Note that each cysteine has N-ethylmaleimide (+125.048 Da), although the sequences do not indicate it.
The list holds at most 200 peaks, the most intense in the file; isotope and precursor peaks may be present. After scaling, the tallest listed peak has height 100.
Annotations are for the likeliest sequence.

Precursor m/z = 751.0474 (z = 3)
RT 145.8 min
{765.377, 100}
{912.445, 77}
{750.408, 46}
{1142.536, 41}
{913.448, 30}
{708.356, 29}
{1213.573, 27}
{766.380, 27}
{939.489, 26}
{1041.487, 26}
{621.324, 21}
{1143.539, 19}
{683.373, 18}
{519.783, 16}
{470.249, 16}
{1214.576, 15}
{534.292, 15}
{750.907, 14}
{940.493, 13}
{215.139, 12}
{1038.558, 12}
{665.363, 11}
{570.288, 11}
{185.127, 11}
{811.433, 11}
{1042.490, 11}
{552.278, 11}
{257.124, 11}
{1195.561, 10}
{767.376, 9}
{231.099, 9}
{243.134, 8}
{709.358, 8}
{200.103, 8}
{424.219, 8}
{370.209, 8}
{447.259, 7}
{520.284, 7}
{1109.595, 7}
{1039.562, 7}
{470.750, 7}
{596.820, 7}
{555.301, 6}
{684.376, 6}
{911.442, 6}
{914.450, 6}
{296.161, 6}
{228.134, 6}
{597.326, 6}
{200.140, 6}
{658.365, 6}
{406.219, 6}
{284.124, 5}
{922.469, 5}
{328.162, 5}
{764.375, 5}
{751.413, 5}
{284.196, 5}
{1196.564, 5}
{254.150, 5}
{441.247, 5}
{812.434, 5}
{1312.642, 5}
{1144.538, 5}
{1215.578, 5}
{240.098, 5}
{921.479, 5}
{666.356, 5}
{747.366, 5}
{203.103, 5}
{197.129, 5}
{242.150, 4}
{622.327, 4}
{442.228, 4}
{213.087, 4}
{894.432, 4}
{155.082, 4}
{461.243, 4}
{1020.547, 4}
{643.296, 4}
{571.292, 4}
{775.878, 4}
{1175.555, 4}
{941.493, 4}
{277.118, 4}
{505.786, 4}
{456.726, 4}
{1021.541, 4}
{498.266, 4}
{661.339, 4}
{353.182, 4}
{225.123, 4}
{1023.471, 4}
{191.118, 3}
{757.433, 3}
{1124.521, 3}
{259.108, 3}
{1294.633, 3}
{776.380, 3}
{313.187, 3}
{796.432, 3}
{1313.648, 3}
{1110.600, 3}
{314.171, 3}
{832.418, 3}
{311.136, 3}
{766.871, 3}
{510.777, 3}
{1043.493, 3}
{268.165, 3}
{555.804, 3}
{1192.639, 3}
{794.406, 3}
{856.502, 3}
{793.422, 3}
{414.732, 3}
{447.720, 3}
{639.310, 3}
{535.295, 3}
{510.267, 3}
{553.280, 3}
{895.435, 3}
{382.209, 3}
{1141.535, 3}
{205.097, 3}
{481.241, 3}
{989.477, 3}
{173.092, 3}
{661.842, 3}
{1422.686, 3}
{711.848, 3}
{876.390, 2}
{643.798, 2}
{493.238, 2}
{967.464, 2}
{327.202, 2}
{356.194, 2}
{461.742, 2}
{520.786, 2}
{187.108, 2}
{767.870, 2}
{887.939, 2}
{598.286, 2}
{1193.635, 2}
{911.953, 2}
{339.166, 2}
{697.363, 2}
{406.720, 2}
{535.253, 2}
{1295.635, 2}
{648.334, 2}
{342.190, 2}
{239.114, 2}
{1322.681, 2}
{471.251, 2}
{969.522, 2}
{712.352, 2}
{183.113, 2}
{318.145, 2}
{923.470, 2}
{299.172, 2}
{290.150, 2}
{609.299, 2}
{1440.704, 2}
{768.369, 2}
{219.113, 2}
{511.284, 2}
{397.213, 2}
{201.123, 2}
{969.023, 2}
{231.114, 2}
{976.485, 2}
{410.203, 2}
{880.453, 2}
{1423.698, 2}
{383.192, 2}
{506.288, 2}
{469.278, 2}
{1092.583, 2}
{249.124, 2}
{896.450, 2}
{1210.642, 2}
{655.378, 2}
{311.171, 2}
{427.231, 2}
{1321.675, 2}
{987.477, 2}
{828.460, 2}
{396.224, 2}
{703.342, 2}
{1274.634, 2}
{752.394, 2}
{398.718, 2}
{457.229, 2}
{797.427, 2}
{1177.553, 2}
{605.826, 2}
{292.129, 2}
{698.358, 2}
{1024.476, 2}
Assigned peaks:
155.082: AT-H2O internal
173.092: AT internal
185.127: y1
200.103: AQ internal
200.140: QV-CO internal
203.103: TE-CO internal
205.097: FG internal
213.087: TE-H2O internal
215.139: a2
225.123: b2-H2O
228.134: QV internal
231.099: TE internal
242.150: QI internal
243.134: b2
249.124: EF-CO internal
257.124: QQ internal
259.108: EF-H2O internal
277.118: EF internal
284.196: y2
292.129: FGS internal
296.161: b3-H2O
299.172: QVA internal
313.187: LAQ internal
314.171: b3
328.162: AQQ internal
356.194: QQV internal
370.209: QQI internal
383.192: y7(2+)
424.219: b4-H2O
427.231: QQVA internal
441.247: LAQQ internal
442.228: b4
447.259: y3
447.720: y8-H2O(2+)
456.726: y8(2+)
457.229: y8(2+) isotope
469.278: IQQV internal
498.266: QQIQ internal
534.292: y4
535.295: y4 isotope
552.278: b5-H2O
553.280: b5-H2O isotope
570.288: b5
571.292: b5 isotope
598.286: y11-H2O(2+)
621.324: y5
622.327: y5 isotope
655.378: a6
665.363: b6-H2O
683.373: b6
684.376: b6 isotope
708.356: y6
709.358: y6 isotope
711.848: y13-H2O(2+)
712.352: y13-H2O(2+) isotope
747.366: y7-H2O
765.377: y7
766.380: y7 isotope
767.376: y7 2nd isotope
775.878: y14-H2O(2+)
776.380: y14-H2O(2+) isotope
793.422: b7-H2O
794.406: b7-NH3
811.433: b7
812.434: b7 isotope
832.418: y15-H2O(2+)
894.432: y8-H2O
895.435: y8-H2O isotope
896.450: y16-H2O(2+)
912.445: y8
913.448: y8 isotope
914.450: y8 2nd isotope
921.479: b8-H2O
922.469: b8-NH3
923.470: b8-NH3 isotope
939.489: b8
940.493: b8 isotope
941.493: b8 2nd isotope
1020.547: b9-H2O
1023.471: y9-H2O
1024.476: y9-H2O isotope
1038.558: b9
1039.562: b9 isotope
1041.487: y9
1042.490: y9 isotope
1043.493: y9 2nd isotope
1109.595: b10
1110.600: b10 isotope
1124.521: y10-H2O
1142.536: y10
1143.539: y10 isotope
1144.538: y10 2nd isotope
1192.639: b11-H2O
1193.635: b11-H2O isotope
1195.561: y11-H2O
1196.564: y11-H2O isotope
1210.642: b11
1213.573: y11
1214.576: y11 isotope
1215.578: y11 2nd isotope
1294.633: y12-H2O
1295.635: y12-H2O isotope
1312.642: y12
1313.648: y12 isotope
1321.675: b12-H2O
1322.681: b12-H2O isotope
1422.686: y13-H2O
1423.698: y13-H2O isotope
1440.704: y13
Assignment: ELAQQIQQVATEFGSSSYVR(+10) (confidence 0.99)
Elemental formula: C91[13C]6H153N23[15N]4O34
Precursor mass error: +2.1 ppm
Backbone bonds with an ion: 18 of 19
Observed mass: 2250.120 Da

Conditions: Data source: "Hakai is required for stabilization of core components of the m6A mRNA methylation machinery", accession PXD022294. Sampled organism(s): Drosophila melanogaster. Sample details: strain: S2R+; material: cells; silac mix: Hakai knockdown (heavy) vs lacZ control knockdown (light), forward. Enzyme used for proteolysis: trypsin. The mass spectrometer used was Q Exactive Plus, with HCD as the fragmentation method.